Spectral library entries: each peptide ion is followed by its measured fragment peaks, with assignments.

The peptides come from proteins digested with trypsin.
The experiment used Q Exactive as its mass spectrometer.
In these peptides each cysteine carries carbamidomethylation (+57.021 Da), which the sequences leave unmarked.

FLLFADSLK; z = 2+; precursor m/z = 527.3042
103.055 [2.7]
110.072 [3.0]
120.081 [100.0] Imm-F
129.102 [2.9] y1-H2O
130.087 [3.9] y1-NH3
136.076 [2.1]
147.113 [7.6] y1
159.092 [6.4]
166.087 [3.3]
170.060 [3.1]
173.128 [2.8]
175.119 [1.9]
219.114 [1.8] int FA
233.165 [46.9] a2
261.159 [17.9] b2
274.103 [3.8] int ADS
334.142 [2.6]
347.229 [10.3] y3
404.890 [2.3]
533.291 [4.6] y5
580.524 [2.4]
680.360 [16.4] y6
793.437 [13.9] y7
Estimated confidence: 0.99

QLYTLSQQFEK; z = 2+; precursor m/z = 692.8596
101.071 [4.6] a1
110.072 [14.0]
120.081 [13.0] Imm-F
129.103 [16.3] y1-H2O
130.087 [8.2] y1-NH3
136.076 [100.0] Imm-Y
147.113 [14.0] y1
159.077 [6.9]
169.097 [2.4]
173.129 [5.7]
175.119 [11.7]
186.124 [4.4]
187.072 [4.9]
187.144 [3.6]
196.145 [8.7]
197.129 [8.2]
214.155 [13.0] a2
216.098 [2.6] int SQ
224.140 [6.3] b2-H2O
233.165 [4.2]
240.135 [2.6]
242.151 [4.8] b2
244.167 [4.6]
246.182 [3.6]
247.108 [2.7] int YT-H2O
258.146 [5.9] y2-H2O
265.118 [7.4] int YT
271.177 [2.7]
277.119 [2.7] int FE
293.113 [16.3]
305.114 [2.4]
317.176 [5.4]
335.136 [2.6]
350.136 [5.9]
387.929 [4.1]
387.958 [3.8]
401.288 [6.0]
406.198 [2.7] y3-NH3
423.226 [5.5] y3
461.274 [12.6]
471.225 [2.4]
479.177 [3.7]
509.292 [2.5]
518.296 [2.5]
646.387 [20.4]
676.368 [2.8]
679.340 [3.2] y5
687.308 [2.6]
715.348 [8.2]
759.476 [13.1]
766.375 [15.4] y6
769.339 [5.7]
837.394 [5.0]
879.457 [3.4] y7
880.441 [2.9]
906.541 [26.6]
908.434 [18.0]
944.486 [2.8] b8-H2O
980.508 [10.4] y8
1007.504 [2.2]
1035.580 [10.6]
1143.569 [9.9] y9
1215.531 [3.1]
1366.701 [5.8]
Estimated confidence: 0.99

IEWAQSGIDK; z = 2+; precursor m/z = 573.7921
101.070 [16.0] Imm-Q
102.055 [14.5] Imm-E
110.071 [5.2]
120.080 [5.6]
129.102 [22.7] y1-H2O
130.065 [16.8]
130.086 [12.6] y1-NH3
132.080 [11.7]
136.075 [11.7]
143.117 [5.8]
147.112 [20.2] y1
157.060 [5.7]
157.134 [2.5]
158.096 [3.2]
159.091 [100.0] Imm-W
159.112 [2.6]
170.059 [15.0]
175.118 [6.2]
187.086 [4.9]
187.144 [30.4]
197.127 [3.3]
200.102 [7.7] int AQ
201.122 [3.0] int ID-CO
213.101 [3.0]
215.138 [94.8] a2
216.097 [6.2] int QS
226.118 [5.9]
229.117 [3.2] int ID
241.096 [5.7]
243.133 [37.3] b2
244.130 [3.4] y2-H2O
258.122 [3.2] int WA
258.146 [3.9] int SGI
262.139 [32.7] y2
270.122 [5.5]
273.119 [3.9] int QSG
286.138 [3.8] int GID
298.116 [7.4] int EW-H2O
316.127 [2.5] int EW
341.182 [4.8]
358.206 [2.4]
373.171 [7.0] int SGID
375.221 [8.7] y3
386.184 [7.5]
432.243 [26.0] y4
442.429 [3.1]
444.216 [4.0] y8-NH3(2+)
459.248 [8.6]
483.214 [3.3]
501.227 [2.6]
519.275 [50.1] y5
591.270 [5.8]
612.295 [2.8]
629.323 [6.5] y6-H2O
630.308 [27.2] y6-NH3
647.333 [20.3] y6
700.358 [3.2] y7-H2O
718.369 [65.9] y7
819.380 [3.3]
904.448 [55.5] y8
932.459 [3.8]
1015.477 [4.4] y9-H2O
1016.467 [2.9] y9-NH3
1033.481 [12.5]
Estimated confidence: 0.99

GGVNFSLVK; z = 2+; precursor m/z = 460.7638
101.070 [3.4]
110.071 [6.4]
115.087 [22.4]
116.070 [1.4]
120.081 [100.0] Imm-F
127.086 [3.3]
129.102 [20.1] y1-H2O
130.086 [12.0] y1-NH3
136.076 [5.6]
147.112 [20.1] y1
159.091 [1.8]
165.102 [3.7]
173.128 [4.8]
175.118 [6.4]
187.108 [28.3]
191.117 [3.2]
196.143 [1.5]
201.122 [3.7]
205.101 [2.2]
207.097 [4.2]
214.118 [1.3] b3
215.103 [8.3]
215.137 [1.4] y4-NH3(2+)
221.103 [2.1]
233.165 [1.6]
234.123 [1.6]
240.096 [2.0]
244.165 [8.4]
246.181 [4.3] y2
249.096 [4.0]
258.107 [7.0]
260.196 [8.5]
262.117 [3.5]
276.133 [7.4]
284.138 [1.6]
285.154 [9.0]
315.173 [2.4]
331.139 [4.5]
353.180 [1.6]
371.191 [4.1]
373.280 [2.8]
405.177 [9.6]
412.197 [2.6]
442.353 [3.1]
444.222 [1.7]
446.297 [2.3] y4
476.215 [1.5]
484.320 [3.1]
502.322 [5.0]
509.287 [1.5]
518.255 [1.4]
532.283 [1.9]
571.354 [6.0]
593.360 [2.3] y5
613.353 [5.2]
629.339 [3.8]
630.375 [6.0]
642.390 [14.8]
659.354 [1.4]
706.388 [4.1]
707.406 [6.2] y6
777.453 [7.1]
778.443 [2.1]
1150.450 [2.7]
Estimated confidence: 0.99

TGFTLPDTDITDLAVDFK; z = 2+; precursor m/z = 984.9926
120.077 [100.0]
129.102 [7.5] y1-H2O
136.075 [10.4]
139.049 [4.4]
141.927 [4.0]
147.112 [7.7] y1
159.076 [7.4] b2
169.133 [4.2]
187.143 [10.8]
213.086 [11.2]
215.138 [11.4]
221.127 [6.7]
227.138 [5.7]
229.117 [5.2]
231.113 [18.2]
249.123 [7.7]
276.171 [6.1] y2-H2O
288.133 [19.9] b3-H2O
294.180 [27.1] y2
306.143 [21.9] b3
314.133 [6.3] int PDT
344.159 [8.3]
355.195 [7.8]
363.997 [4.9]
371.167 [7.0]
374.208 [4.7]
389.182 [50.2] b4-H2O
401.210 [5.2]
407.190 [22.2] b4
429.162 [37.6] int PDTD
442.681 [21.9]
445.190 [5.2] int DTDI
457.244 [7.2]
474.270 [11.5]
514.249 [10.5]
524.229 [7.4]
542.244 [10.7] int PDTDI
579.312 [18.2] y5
692.392 [13.7] y6
722.296 [5.8]
731.352 [7.0]
758.317 [24.3]
786.565 [5.2]
871.406 [8.6]
908.469 [9.5] y8
914.438 [5.7]
919.846 [6.5]
927.043 [10.2]
942.443 [6.1]
1237.609 [8.4] y11
1449.701 [43.7] y13
1967.083 [39.7]
Estimated confidence: 0.99